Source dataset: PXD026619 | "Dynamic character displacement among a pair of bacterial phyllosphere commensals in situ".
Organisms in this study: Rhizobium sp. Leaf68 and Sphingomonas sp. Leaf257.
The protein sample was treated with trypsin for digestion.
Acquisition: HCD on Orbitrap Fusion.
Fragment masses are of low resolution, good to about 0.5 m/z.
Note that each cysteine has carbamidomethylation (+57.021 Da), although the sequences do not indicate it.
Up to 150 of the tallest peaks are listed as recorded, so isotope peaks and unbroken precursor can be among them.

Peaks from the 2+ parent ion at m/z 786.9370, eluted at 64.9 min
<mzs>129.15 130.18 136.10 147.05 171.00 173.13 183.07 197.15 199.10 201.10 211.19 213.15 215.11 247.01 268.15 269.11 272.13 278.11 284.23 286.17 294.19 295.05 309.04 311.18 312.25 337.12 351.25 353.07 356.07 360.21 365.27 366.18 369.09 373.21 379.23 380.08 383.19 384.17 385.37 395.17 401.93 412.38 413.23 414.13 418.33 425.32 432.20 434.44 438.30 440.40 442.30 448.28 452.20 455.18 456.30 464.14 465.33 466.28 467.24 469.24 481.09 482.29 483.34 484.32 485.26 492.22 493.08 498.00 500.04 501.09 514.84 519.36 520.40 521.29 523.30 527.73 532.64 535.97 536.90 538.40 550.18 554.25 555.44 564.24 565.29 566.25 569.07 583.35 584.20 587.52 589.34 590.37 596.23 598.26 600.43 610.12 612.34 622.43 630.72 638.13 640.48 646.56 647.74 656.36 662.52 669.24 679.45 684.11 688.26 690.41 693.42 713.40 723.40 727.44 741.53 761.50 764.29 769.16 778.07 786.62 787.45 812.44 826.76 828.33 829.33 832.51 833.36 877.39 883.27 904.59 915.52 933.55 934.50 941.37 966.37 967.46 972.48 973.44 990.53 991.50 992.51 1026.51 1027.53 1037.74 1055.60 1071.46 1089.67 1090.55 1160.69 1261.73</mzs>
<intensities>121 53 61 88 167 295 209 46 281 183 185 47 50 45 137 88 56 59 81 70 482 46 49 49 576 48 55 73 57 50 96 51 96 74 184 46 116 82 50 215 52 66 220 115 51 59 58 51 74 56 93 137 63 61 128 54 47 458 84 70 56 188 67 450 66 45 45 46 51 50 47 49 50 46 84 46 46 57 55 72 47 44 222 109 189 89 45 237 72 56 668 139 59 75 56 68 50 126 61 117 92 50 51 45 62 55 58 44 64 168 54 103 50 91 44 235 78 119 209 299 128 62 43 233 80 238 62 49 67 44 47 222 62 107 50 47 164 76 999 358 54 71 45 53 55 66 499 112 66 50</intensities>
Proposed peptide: TPITAVGTAATPITMK - 0.99
Modified residues: none | Elemental formula: C69H121N17O22S | Theoretical neutral mass: 1571.8593 Da | Precursor mass error: +0.1 ppm | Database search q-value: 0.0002 | Source protein: Glycoside hydrolase family 97 protein (HKX05_02035, A0A7Y7QT96) | Position in protein: 200-215 | Precursor neutral mass: 1571.859 Da | Stretches of unproven order: T1-P2
Fragment annotation: 129.15 -> y(1)-H2O | 147.05 -> y(1) | 199.10 -> b(2) | 278.11 -> y(2) | 284.23 -> a(3) | 294.19 -> b(3)-H2O | 312.25 -> b(3) | 379.23 -> y(3) | 380.08 -> y(3) isotope | 395.17 -> b(4)-H2O | 413.23 -> b(4) | 456.30 -> a(5) | 466.28 -> b(5)-H2O | 467.24 -> b(5)-H2O isotope | 484.32 -> b(5) | 485.26 -> b(5) isotope | 492.22 -> y(4) | 555.44 -> a(6) | 565.29 -> b(6)-H2O | 566.25 -> b(6)-H2O isotope | 583.35 -> b(6) | 584.20 -> b(6) isotope | 589.34 -> y(5) | 590.37 -> y(5) isotope | 622.43 -> b(7)-H2O | 640.48 -> b(7) | 690.41 -> y(6) | 723.40 -> b(8)-H2O | 741.53 -> b(8) | 761.50 -> y(7) | 778.07 -> p-H2O^2 | 812.44 -> b(9) | 832.51 -> y(8) | 833.36 -> y(8) isotope | 915.52 -> y(9)-H2O | 933.55 -> y(9) | 934.50 -> y(9) isotope | 990.53 -> y(10) | 991.50 -> y(10) isotope | 1089.67 -> y(11) | 1090.55 -> y(11) isotope | 1160.69 -> y(12) | 1261.73 -> y(13)